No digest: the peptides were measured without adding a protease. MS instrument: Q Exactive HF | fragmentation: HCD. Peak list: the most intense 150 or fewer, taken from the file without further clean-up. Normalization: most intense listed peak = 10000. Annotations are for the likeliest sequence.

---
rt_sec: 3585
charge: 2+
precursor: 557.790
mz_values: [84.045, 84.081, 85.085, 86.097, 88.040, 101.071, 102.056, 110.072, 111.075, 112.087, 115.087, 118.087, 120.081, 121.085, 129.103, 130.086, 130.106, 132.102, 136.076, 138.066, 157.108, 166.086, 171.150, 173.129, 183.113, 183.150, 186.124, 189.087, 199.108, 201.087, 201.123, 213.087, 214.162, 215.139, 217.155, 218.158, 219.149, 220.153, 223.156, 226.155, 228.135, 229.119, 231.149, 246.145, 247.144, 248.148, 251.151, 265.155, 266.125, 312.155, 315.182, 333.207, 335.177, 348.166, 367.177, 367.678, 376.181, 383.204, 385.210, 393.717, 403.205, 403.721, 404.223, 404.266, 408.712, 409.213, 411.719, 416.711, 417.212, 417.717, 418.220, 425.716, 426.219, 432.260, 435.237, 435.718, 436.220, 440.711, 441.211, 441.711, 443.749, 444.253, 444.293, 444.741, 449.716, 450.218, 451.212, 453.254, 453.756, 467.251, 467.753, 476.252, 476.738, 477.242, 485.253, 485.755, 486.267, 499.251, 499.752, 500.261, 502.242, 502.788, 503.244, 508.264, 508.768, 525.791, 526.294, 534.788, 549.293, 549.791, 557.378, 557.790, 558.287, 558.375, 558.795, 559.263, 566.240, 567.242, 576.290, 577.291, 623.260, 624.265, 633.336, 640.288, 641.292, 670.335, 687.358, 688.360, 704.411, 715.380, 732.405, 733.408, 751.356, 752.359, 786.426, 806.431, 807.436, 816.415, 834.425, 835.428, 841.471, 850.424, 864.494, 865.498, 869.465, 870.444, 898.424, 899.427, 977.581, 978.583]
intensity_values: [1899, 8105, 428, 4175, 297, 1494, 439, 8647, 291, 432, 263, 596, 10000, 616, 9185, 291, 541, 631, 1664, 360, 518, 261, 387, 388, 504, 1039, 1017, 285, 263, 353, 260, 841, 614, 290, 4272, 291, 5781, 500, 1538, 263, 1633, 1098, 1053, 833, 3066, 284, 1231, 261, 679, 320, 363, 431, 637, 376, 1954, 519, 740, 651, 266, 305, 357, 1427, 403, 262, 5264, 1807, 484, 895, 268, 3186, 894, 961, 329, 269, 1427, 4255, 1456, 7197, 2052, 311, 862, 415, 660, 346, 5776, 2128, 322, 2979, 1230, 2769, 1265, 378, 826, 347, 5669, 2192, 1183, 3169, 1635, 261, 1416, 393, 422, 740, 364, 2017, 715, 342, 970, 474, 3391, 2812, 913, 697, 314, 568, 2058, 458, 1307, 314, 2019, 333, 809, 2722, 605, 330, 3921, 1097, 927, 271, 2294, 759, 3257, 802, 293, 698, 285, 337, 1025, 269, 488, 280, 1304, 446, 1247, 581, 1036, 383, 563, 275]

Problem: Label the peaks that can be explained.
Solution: 84.081 immonium K-NH3; 85.085 immonium K-NH3 isotope; 88.040 immonium D; 112.087 immonium R-NH3; 118.087 y1; 120.081 immonium F; 121.085 immonium F isotope; 217.155 y2; 218.158 y2 isotope; 367.177 b6-H2O++; 367.678 b6-H2O++ isotope; 376.181 b6++; 432.260 internal GKFV; 440.711 b7-H2O++; 441.211 b7-H2O++ isotope; 441.711 b7-H2O++ 2nd isotope; 449.716 b7++; 450.218 b7++ isotope; 451.212 b3; 499.251 b8++; 499.752 b8++ isotope; 502.242 b4-CH4SO; 503.244 b4-CH4SO isotope; 525.791 parent-CH4SO++; 526.294 parent-CH4SO++ isotope; 557.790 parent++; 558.287 parent++ isotope; 559.263 b5-CH4SO; 566.240 b4; 567.242 b4 isotope; 623.260 b5; 624.265 b5 isotope; 687.358 b6-CH4SO; 688.360 b6-CH4SO isotope; 751.356 b6; 752.359 b6 isotope; 834.425 b7-CH4SO; 835.428 b7-CH4SO isotope; 898.424 b7; 899.427 b7 isotope

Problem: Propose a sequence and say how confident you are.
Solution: RM[+15.9949]FDGKFVV
Probability correct: 99%

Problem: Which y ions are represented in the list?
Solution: y1 and y2.